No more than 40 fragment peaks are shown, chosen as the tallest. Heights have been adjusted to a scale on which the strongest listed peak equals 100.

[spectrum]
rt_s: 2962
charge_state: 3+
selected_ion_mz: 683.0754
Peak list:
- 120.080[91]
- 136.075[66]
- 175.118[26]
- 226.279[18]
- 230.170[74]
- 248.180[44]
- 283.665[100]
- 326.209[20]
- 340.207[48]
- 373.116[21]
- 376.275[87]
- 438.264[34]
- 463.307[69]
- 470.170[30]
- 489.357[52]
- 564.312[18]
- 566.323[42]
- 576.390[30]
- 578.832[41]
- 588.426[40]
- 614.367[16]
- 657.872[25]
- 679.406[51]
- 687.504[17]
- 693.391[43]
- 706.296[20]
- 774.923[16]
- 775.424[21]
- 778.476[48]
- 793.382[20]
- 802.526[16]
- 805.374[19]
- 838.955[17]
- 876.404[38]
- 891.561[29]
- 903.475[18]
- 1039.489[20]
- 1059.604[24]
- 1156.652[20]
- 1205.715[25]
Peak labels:
y1	376.275
y2	489.357
y3	588.426
y5	802.526
y7	1059.604
y8	1156.652
y8²⁺	578.832
b2	438.264
b3	566.323
b3²⁺	283.665
b4	679.406
b4²⁺	340.207
b5	778.476
b6	891.561
internal-PC[Carbamidomethyl]D	373.116
internal-PPC[Carbamidomethyl]D	470.170
cleaved tag	230.170
Possible peptides:
#1 [TMT6plex]-AHQLVLPPC[Carbamidomethyl]DVVIK[TMT6plex] - 0.99
PTMs: a TMT 6/10/11-plex tag on the N-terminus, carbamidomethylation on C9 and a TMT 6/10/11-plex tag on K14
Elemental formula: C88[13C]8H161N21[15N]2O23S
Theoretical neutral mass: 2046.2065 Da
Error: -1.1 ppm
Intensity explained: 52%
Bond coverage: 10 of 13
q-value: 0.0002
Neutral mass: 2046.204 Da
Residues the ladder does not order: A1-H2, P8-C9, D10-V11

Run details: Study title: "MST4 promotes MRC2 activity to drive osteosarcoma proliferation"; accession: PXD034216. Organism: Homo sapiens. Conditions of this sample: strain: SaOS-2; material: osteosarcoma cells; tmt mix: MST4 overexpression and empty vector control, three replicates each. Enzyme: trypsin. Fragmentation: HCD; instrument: Orbitrap Fusion.